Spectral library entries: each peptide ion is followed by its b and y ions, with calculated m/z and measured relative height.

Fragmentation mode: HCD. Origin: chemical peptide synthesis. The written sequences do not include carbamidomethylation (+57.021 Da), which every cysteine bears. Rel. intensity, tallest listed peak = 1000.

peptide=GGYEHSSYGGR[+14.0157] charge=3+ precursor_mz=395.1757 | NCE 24
115.050, 260 (b2) / 152.092, 50 (y3++) / 189.135, 50 (y1) / 233.624, 110 (y4++) / 246.156, 100 (y2) / 278.114, 20 (b3) /
303.178, 1000 (y3) / 389.186, 640 (y7++) / 441.175, 20 (b8++) / 453.707, 700 (y8++) / 466.241, 390 (y4) / 535.239, 980 (y9++) /
544.215, 30 (b5) / 553.273, 200 (y5) / 563.749, 290 (y10++) / 631.247, 20 (b6) / 640.305, 470 (y6) / 718.279, 90 (b7) /
777.364, 90 (y7) / 906.406, 10 (y8)

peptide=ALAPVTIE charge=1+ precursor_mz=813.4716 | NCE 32
148.060, 70 (y1) / 185.128, 230 (b2) / 256.166, 140 (b3) / 261.145, 90 (y2) / 353.218, 160 (b4) / 362.192, 310 (y3) /
452.287, 160 (b5) / 461.261, 30 (y4) / 553.334, 200 (b6) / 558.313, 1000 (y5) / 629.350, 140 (y6) / 666.419, 30 (b7)

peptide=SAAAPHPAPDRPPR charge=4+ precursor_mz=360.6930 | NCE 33
159.076, 100 (b2) / 175.119, 80 (y1) / 230.114, 20 (b3) / 263.166, 140 (y4++) / 272.172, 10 (y2) / 348.190, 100 (y9+++) /
369.206, 150 (y6++) / 380.540, 30 (y10+++) / 404.725, 70 (y7++) / 453.251, 1000 (y8++) / 521.781, 90 (y9++) / 525.326, 70 (y4) /
570.307, 60 (y10++) / 737.405, 40 (y6) / 808.442, 20 (y7) / 905.495, 70 (y8)

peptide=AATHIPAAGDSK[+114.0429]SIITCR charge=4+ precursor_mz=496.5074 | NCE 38
143.081, 70 (b2) / 175.119, 220 (y1) / 244.129, 20 (b3) / 275.144, 20 (y4++) / 296.166, 60 (b6++) / 331.685, 20 (b7++) /
335.150, 150 (y2) / 367.203, 30 (b8++) / 381.188, 470 (b4) / 436.197, 1000 (y3) / 441.221, 20 (y11+++) / 494.272, 640 (b5) /
539.787, 30 (y8++) / 549.281, 880 (y4) / 591.325, 100 (b6) / 597.301, 30 (y9++) / 661.328, 40 (y11++) / 662.362, 520 (b7) /
733.399, 50 (b8) / 745.375, 30 (y13++) / 749.397, 680 (y6) / 790.421, 20 (b9) / 905.448, 50 (b10) / 991.535, 60 (y7) /
1078.567, 40 (y8) / 1250.616, 30 (y10)

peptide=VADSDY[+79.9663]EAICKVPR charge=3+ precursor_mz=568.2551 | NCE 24
171.113, 230 (b2) / 272.172, 50 (y2) / 286.140, 60 (b3) / 371.240, 20 (y3) / 373.172, 10 (b4) / 422.247, 10 (y7++) /
499.335, 10 (y4) / 608.283, 50 (y9++) / 659.366, 40 (y5) / 665.797, 90 (y10++) / 709.313, 250 (y11++) / 766.826, 1000 (y12++) /
772.450, 10 (y6) / 802.345, 460 (y13++)

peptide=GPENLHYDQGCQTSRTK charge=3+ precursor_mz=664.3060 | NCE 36
147.113, 100 (y1) / 155.081, 470 (b2) / 248.160, 70 (y2) / 284.124, 220 (b3) / 398.167, 120 (b4) / 404.262, 110 (y3) /
440.719, 140 (y7++) / 463.704, 70 (b8++) / 469.230, 90 (y8++) / 491.294, 450 (y4) / 511.251, 90 (b5) / 527.733, 40 (b9++) /
533.259, 90 (y9++) / 556.244, 110 (b10++) / 590.772, 120 (y10++) / 592.341, 1000 (y5) / 648.310, 240 (b6) / 672.304, 220 (y11++) /
720.400, 910 (y6) / 740.833, 680 (y12++) / 794.328, 30 (b14++) / 797.376, 110 (y13++) / 811.373, 150 (b7) / 854.397, 220 (y14++) /
880.431, 330 (y7) / 918.918, 230 (y15++) / 926.400, 250 (b8) / 937.452, 560 (y8) / 1054.459, 100 (b9) / 1065.511, 310 (y9) /
1111.480, 140 (b10) / 1180.537, 300 (y10) / 1343.601, 260 (y11)

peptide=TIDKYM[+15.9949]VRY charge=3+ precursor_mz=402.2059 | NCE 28
182.081, 20 (y1) / 215.139, 60 (b2) / 338.182, 50 (y2) / 374.178, 10 (y5++) / 437.251, 80 (y3) / 438.226, 240 (y6++) /
495.739, 1000 (y7++) / 552.281, 270 (y8++) / 584.286, 170 (y4) / 747.349, 490 (y5) / 875.444, 40 (y6) / 990.471, 40 (y7)

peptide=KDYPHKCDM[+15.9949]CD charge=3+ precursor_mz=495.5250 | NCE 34
134.045, 1000 (y1) / 244.129, 149 (b2) / 294.075, 747 (y2) / 321.156, 92 (b5++) / 407.193, 184 (b3) / 441.111, 126 (y3) /
491.165, 69 (y7++) / 522.732, 299 (b8++) / 539.691, 586 (y8++) / 596.250, 230 (b9++) / 621.223, 126 (y9++) / 641.304, 195 (b5) /
678.736, 264 (y10++) / 844.263, 80 (y6) / 1078.375, 46 (y8)

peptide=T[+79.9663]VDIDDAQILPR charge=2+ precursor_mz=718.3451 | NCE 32
175.119, 150 (y1) / 272.172, 820 (y2) / 385.256, 420 (y3) / 498.340, 240 (y4) / 626.398, 320 (y5) / 697.436, 410 (y6) /
812.462, 410 (y7) / 927.489, 1000 (y8) / 1040.573, 760 (y9) / 1155.600, 740 (y10) / 1254.669, 180 (y11)

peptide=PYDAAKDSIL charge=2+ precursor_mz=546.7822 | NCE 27
132.102, 360 (y1) / 245.186, 90 (y2) / 261.123, 490 (b2) / 376.150, 340 (b3) / 381.177, 80 (b7++) / 424.693, 180 (b8++) /
447.187, 150 (b4) / 481.235, 260 (b9++) / 498.256, 20 (y9++) / 518.225, 210 (b5) / 575.340, 120 (y5) / 646.377, 160 (y6) /
717.414, 220 (y7) / 761.346, 110 (b7) / 832.441, 1000 (y8) / 848.378, 250 (b8) / 961.463, 320 (b9) / 995.504, 490 (y9)

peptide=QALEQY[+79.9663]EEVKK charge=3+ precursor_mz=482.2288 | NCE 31
147.113, 1000 (y1) / 200.103, 100 (b2) / 275.208, 680 (y2) / 313.187, 50 (b3) / 374.276, 520 (y3) / 438.199, 550 (y6++) /
442.230, 100 (b4) / 502.228, 390 (y7++) / 503.319, 490 (y4) / 566.750, 250 (y8++) / 623.292, 530 (y9++) / 632.361, 630 (y5) /
649.787, 70 (b10++) / 875.391, 740 (y6) / 1003.450, 220 (y7) / 1132.492, 60 (y8)